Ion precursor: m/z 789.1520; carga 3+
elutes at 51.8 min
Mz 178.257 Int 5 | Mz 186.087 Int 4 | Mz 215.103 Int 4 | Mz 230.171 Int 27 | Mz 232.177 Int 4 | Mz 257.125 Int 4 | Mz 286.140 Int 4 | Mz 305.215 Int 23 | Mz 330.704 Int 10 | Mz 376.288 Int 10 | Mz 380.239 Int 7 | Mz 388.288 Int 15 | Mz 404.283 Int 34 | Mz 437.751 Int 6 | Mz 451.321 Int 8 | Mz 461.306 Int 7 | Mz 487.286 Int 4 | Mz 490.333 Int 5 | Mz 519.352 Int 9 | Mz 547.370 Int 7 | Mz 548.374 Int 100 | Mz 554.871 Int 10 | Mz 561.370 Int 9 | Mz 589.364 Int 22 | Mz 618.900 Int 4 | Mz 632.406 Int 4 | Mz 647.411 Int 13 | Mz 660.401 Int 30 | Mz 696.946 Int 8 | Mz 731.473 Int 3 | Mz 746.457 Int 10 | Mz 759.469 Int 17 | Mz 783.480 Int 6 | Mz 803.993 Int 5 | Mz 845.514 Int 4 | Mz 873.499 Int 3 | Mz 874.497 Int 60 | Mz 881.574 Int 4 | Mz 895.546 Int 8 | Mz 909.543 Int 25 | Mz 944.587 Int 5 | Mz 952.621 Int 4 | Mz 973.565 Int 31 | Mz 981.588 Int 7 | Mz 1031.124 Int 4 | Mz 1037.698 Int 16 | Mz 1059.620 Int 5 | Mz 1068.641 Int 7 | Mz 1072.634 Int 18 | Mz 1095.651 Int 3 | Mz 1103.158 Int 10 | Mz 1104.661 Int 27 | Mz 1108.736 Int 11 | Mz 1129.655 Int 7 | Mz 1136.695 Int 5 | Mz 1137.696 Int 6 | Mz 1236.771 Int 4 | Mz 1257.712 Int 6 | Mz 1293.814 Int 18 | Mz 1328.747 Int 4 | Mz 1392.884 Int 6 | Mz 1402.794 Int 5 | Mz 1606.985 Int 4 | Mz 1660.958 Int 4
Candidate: [TMTpro]-VGQAVDVVGQAGK[TMTpro]PK[TMTpro] (0.99)
Modifications: a TMTpro tag on the N-terminus, a TMTpro tag on K13 and a TMTpro tag on K15
Matched intensity: 73%
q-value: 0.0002
From protein: 26S proteasome non-ATPase regulatory subunit 2 (Psmd2, Q8VDM4)
Location: 846-860
Taxon: Mus musculus
Measured neutral mass: 2364.434 Da
Ions assigned:
186.087 int GQ
215.103 int VD
257.125 int GQA
286.140 int AVD
305.215 whole tag
376.288 a(1)
404.283 b(1)
451.321 y(1)
461.306 b(2)
490.333 int GK[TMTpro]
519.352 y(4)^2
548.374 y(2)
554.871 y(5)^2
561.370 a(3)
589.364 b(3)
618.900 y(6)^2
632.406 a(4)
647.411 y(7)^2
660.401 b(4)
696.946 y(8)^2
731.473 a(5)
759.469 b(5)
783.480 precursor-NH3^3
803.993 y(10)^2
874.497 b(6)
909.543 b(13)^2
973.565 b(7)
981.588 y(14)^2
1037.698 y(4)
1072.634 b(8)
1108.736 y(5)
1129.655 b(9)
1257.712 b(10)
1293.814 y(7)
1328.747 b(11)
1392.884 y(8)
1606.985 y(10)

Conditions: The specimen is from Mus musculus. The proteins were cleaved with trypsin. Acquired on Orbitrap Fusion Lumos with HCD.